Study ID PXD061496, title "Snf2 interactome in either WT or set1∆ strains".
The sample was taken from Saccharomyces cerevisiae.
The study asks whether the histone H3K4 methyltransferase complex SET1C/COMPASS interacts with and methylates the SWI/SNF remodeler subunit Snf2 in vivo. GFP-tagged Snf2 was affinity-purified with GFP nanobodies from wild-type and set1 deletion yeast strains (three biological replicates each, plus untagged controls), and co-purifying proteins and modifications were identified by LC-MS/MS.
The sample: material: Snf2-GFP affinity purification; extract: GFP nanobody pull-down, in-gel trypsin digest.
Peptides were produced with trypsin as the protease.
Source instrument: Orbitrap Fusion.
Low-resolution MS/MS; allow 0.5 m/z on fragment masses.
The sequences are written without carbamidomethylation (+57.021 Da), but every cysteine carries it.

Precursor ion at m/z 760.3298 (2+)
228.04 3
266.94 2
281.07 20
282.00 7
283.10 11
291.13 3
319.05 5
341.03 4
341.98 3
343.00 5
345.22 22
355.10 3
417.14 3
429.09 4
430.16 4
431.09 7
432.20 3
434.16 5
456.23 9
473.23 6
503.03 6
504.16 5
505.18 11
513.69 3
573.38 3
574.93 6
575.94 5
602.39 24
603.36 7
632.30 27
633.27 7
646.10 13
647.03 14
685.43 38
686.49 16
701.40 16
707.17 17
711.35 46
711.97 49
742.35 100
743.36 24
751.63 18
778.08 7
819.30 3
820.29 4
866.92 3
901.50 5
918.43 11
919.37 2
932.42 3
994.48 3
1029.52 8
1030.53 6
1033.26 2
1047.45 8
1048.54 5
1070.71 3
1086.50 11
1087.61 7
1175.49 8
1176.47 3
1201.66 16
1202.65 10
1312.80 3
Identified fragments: y8 = 918.43, y9 +E = 1047.45, y10 +Q = 1175.49, y11^2 +D = 646.10, b4 = 473.23, b5 +E = 602.39, y8-NH3 = 901.50, y9-H2O = 1029.52, b4-NH3 = 456.23, precursor-H2O^2 = 751.63, b5 iso1 = 603.36, y8 iso1 = 919.37, y9 iso1 = 1048.54, y10 iso1 = 1176.47
Assignment: DNDQEDDESLAIR, probability 90%
PTMs: none
Formula: C59H94N18O29
Calculated monoisotopic mass: 1518.6434 Da
Mass error: +1.1 ppm
Protein: Vacuole localized DSC protein 1 (VLD1, P40570)
Position in protein: 70-82
Organism: Saccharomyces cerevisiae
Residues the ladder does not order: D1-N2, D6-R13